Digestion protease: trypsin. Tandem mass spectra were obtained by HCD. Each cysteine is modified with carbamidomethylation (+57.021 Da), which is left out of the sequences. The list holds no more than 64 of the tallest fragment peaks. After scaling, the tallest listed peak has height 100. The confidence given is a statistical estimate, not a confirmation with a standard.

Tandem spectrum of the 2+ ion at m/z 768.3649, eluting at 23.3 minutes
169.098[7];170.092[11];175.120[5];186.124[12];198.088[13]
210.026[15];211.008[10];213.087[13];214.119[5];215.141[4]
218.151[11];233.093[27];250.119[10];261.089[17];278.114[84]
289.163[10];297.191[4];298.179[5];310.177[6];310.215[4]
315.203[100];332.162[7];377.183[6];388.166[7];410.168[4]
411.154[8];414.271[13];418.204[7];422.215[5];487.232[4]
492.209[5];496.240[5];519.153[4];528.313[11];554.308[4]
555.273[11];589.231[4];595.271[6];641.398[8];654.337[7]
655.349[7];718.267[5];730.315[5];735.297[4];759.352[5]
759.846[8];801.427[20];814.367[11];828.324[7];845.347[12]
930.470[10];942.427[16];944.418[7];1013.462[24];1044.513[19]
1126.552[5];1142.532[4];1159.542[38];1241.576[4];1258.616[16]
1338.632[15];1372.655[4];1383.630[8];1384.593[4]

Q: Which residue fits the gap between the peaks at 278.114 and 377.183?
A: They sit 99.069 apart, and that matches valine (V) (residue mass 99.068).

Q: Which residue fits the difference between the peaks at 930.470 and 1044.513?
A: Spacing 114.043 -> asparagine (N), residue mass 114.043.

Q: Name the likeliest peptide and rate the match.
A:
1. YNVDNECLNVPAK, probability 0.99

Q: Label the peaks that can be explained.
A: 218.15 -> y2 +AK, 315.20 -> y3 +P, 414.27 -> y4 +V, 528.31 -> y5 +N, 641.40 -> y6 +L, 801.43 -> y7 +C, 930.47 -> y8 +E, 1044.51 -> y9 +N, 1159.54 -> y10 +D, 1258.62 -> y11 +V, 1372.66 -> y12 +N, 278.11 -> b2 +YN, 377.18 -> b3 +V, 492.21 -> b4 +D, 735.30 -> b6 +NE, 297.19 -> y3-H2O, 298.18 -> y3-NH3, 1241.58 -> y11-NH3, 261.09 -> b2-NH3, 589.23 -> b5-NH3, 718.27 -> b6-NH3, 250.12 -> a2, 759.35 -> precursor-H2O++, 759.85 -> precursor-NH3++, 169.10 -> internal-PA, 186.12 -> internal-NV-CO, 214.12 -> internal-NV, 388.17 -> internal-CLN, 487.23 -> internal-CLNV, 519.15 -> internal-DNEC